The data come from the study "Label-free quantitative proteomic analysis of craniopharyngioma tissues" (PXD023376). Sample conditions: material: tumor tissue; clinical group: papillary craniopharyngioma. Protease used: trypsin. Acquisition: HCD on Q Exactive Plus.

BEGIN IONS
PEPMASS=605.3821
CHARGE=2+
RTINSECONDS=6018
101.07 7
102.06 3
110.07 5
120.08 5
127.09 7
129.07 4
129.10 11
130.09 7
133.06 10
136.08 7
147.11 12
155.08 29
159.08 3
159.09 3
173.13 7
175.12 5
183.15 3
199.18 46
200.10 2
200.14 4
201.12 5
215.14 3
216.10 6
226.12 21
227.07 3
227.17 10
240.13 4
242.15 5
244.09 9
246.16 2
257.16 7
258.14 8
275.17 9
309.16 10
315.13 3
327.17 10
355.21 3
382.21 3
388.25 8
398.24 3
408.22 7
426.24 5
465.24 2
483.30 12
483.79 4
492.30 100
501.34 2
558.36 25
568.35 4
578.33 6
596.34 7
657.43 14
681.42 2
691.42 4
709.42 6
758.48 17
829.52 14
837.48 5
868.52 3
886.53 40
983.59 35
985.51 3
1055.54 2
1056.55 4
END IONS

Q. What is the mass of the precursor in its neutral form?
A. M = (m/z − 1.00728) × 2 = 1208.750 Da.

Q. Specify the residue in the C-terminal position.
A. Residue: lysine (K).

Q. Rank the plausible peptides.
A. LIPGATVGLLQK, 99%

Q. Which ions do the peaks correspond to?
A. imm Q = 101.07, int. PG-28 = 127.09, int. GA = 129.07, y(1)-18 = 129.10, y(1)-17 = 130.09, y(1) = 147.11, int. PG = 155.08, int. TV-28 = 173.13, a(2) = 199.18, int. TV = 201.12, int. PGA = 226.12, b(2) = 227.17, int. LQ = 242.15, y(2)-18 = 257.16, y(2)-17 = 258.14, y(2) = 275.17, int. PGAT = 327.17, y(3) = 388.25, int. PGATV = 426.24, y(10)^2 = 492.30, y(4) = 501.34, y(5) = 558.36, y(6) = 657.43, a(8) = 681.42, b(8)-18 = 691.42, b(8) = 709.42, y(7) = 758.48, y(8) = 829.52, y(9)-18 = 868.52, y(9) = 886.53, y(10) = 983.59

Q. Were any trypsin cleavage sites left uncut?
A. None.